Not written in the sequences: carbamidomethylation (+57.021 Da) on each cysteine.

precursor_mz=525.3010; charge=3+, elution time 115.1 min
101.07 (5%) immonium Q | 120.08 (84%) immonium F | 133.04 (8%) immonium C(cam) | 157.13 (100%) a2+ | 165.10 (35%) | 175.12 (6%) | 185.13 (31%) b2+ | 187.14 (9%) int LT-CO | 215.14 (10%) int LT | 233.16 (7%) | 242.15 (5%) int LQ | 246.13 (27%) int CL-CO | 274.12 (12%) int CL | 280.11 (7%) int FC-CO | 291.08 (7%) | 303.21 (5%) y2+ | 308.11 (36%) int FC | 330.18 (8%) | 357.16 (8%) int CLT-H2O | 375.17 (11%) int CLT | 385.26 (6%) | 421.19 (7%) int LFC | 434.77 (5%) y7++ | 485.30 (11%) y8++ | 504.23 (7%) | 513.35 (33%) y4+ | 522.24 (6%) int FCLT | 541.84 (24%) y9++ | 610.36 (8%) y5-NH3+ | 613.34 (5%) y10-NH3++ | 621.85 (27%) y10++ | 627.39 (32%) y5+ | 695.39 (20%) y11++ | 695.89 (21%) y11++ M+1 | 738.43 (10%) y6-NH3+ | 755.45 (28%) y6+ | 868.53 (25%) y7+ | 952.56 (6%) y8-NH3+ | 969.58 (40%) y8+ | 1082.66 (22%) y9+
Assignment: ALFCLTLQNPLRK, confident, 99%
Modified residues: only the fixed ones
Elemental formula: C71H120N20O18S
Calculated monoisotopic mass: 1572.8810 Da
Intensity explained: 90%
Bond coverage: 9 of 12
Protein match: Voltage-dependent L-type calcium channel subunit alpha-1S (Cacna1s, Q02789)
Residues: 30-42
Neutral mass: 1572.881 Da

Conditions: Source organism: Mus musculus. Sample conditions: genotype: wild type; material: skeletal muscle; extract: integral membrane fraction (carbonate-extracted); time: adult. The digestion used trypsin.